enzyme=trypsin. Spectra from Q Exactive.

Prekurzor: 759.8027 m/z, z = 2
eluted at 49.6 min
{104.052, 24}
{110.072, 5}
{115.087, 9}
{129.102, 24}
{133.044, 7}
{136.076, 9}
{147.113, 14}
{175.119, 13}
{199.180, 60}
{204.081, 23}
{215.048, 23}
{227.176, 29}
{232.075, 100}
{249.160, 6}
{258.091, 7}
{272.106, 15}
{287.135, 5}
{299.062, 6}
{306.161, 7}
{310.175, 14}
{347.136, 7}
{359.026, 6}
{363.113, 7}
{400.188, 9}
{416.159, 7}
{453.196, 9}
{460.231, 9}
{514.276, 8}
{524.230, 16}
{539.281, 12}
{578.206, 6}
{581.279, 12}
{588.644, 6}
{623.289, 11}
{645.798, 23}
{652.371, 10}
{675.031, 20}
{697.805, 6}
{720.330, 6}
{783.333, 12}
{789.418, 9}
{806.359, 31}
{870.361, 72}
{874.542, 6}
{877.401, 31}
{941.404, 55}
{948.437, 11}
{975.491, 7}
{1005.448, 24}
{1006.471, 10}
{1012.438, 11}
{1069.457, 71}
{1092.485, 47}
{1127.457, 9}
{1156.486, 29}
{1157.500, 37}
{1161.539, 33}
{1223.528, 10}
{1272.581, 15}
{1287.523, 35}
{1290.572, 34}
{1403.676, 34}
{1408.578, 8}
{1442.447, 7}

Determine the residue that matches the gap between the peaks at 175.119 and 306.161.
A residue mass of 131.040, that of methionine (M), matches the observed gap of 131.042.

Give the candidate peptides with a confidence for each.
AC(cam)MSGAASC(cam)VAM(ox)MR
Conf.: 0.90
Lower-ranked matches: AC(cam)MSGAASC(cam)VAMM(ox)R [0.10]
Same sequence; the site is what is uncertain.

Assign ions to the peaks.
| m/z | ion |
|---|---|
| 104.052 | imm. M |
| 133.044 | imm. C(cam) |
| 175.119 | y_1 |
| 204.081 | a_2 |
| 232.075 | b_2 |
| 287.135 | internal-SGAA |
| 306.161 | y_2 |
| 347.136 | internal-SC(cam)V |
| 363.113 | b_3 |
| 453.196 | y_3 |
| 460.231 | y_4-CH4SO |
| 524.230 | y_4 |
| 578.206 | b_6 |
| 623.289 | y_5 |
| 783.333 | y_6 |
| 806.359 | y_7-CH4SO |
| 870.361 | y_7 |
| 877.401 | y_8-CH4SO |
| 941.404 | y_8 |
| 948.437 | y_9-CH4SO |
| 1012.438 | y_9 |
| 1069.457 | y_10 |
| 1092.485 | y_11-CH4SO |
| 1156.486 | y_11 |
| 1223.528 | y_12-CH4SO |
| 1287.523 | y_12 |

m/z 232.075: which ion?
The peak at m/z 232.075 belongs to b_2, i.e. the first 2 residues (AC), charge 1+.

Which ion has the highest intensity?
At m/z 232.075: b_2, corresponding to the first 2 residues (AC), charge 1+.

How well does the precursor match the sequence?
The error is -0.6 ppm, given a calculated m/z of 759.8031.